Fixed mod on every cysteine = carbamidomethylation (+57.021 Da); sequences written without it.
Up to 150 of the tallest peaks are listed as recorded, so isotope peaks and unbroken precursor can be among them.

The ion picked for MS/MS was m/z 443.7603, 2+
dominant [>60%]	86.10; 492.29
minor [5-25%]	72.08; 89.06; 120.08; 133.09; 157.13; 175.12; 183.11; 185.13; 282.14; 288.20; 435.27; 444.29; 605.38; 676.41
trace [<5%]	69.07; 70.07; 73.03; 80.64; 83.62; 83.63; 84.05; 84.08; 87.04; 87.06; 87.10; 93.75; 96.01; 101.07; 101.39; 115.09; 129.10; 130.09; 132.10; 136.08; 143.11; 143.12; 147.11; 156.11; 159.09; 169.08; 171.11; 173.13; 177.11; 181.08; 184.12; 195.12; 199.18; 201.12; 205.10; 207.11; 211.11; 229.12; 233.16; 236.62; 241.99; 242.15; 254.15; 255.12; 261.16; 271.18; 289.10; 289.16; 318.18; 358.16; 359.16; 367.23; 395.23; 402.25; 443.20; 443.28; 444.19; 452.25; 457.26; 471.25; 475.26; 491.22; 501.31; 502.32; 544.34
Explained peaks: y1 at 175.12, y2 at 288.20, y3 at 435.27, y4 at 492.29, y5 at 605.38, y6 at 676.41, b2 at 211.11, b3 at 282.14, b4 at 395.23, b5 at 452.25, y2-NH3 at 271.18, y4-NH3 at 475.26, a1 at 84.05, a2 at 183.11, a3 at 254.15, a4 at 367.23, int(VA-CO) at 143.12, int(AL-CO) at 157.13, int(VA) at 171.11, int(AL) at 185.13, int(GF) at 205.10, int(FI-CO) at 233.16, int(ALG) at 242.15, int(FI) at 261.16, int(LGF) at 318.18, imm V at 72.08, imm L/I at 86.10, imm Q at 101.07, imm F at 120.08, imm L/I M+1 at 87.10, a2 M+1 at 184.12
Assignment: [Gln->pyro-Glu]-QVALGFIR
Reliability: near certain
Also possible: -
Modified residues: cyclisation to pyroglutamate on the N-terminus
Elemental formula: C42H67N11O10
Monoisotopic mass: 885.5072 Da
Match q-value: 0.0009
Order taken from the database: Q1-V2

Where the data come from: The sample analysed here came from Arabidopsis thaliana. The sample: strain: Col-0; material: root; treatment: biotin 150 µM, 1 h; extract: streptavidin pull-down of biotinylated proteins. Digestion of the proteins employed trypsin. Measurements were performed with Q Exactive HF as the instrument. Peaks come from MaxQuant's processed lists, in which most multiply charged fragments are given as 1+.